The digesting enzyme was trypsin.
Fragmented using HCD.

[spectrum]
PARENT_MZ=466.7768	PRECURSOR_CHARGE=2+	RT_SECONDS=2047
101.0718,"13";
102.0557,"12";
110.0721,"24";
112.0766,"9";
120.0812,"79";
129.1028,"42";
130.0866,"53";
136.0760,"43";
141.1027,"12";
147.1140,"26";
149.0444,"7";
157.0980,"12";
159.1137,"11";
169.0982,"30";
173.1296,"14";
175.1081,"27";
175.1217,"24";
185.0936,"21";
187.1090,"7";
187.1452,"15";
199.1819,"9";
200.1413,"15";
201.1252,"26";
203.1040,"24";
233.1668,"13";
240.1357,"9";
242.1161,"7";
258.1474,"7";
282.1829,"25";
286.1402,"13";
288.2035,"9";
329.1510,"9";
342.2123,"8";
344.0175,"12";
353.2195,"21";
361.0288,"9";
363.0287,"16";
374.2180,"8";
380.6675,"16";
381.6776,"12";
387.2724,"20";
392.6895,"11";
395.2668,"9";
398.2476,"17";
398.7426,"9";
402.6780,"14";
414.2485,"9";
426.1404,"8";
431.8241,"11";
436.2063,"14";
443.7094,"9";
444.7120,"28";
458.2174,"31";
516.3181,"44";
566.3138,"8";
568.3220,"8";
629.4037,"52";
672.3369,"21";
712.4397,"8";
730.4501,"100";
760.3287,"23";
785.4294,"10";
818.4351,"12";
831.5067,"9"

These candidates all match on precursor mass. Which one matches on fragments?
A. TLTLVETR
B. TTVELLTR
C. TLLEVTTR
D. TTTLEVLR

The answer is D, TTTLEVLR.

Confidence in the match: 99%
Identified fragments: 730.4501 -> y6, 629.4037 -> y5, 516.3181 -> y4, 175.1081 -> a2, 175.1217 -> y1, 203.1040 -> b2, 185.0936 -> b2-H2O, 387.2724 -> y3, 286.1402 -> b3-H2O, 102.0557 -> Imm-E, 831.5067 -> y7, 288.2035 -> y2, 712.4397 -> y6-H2O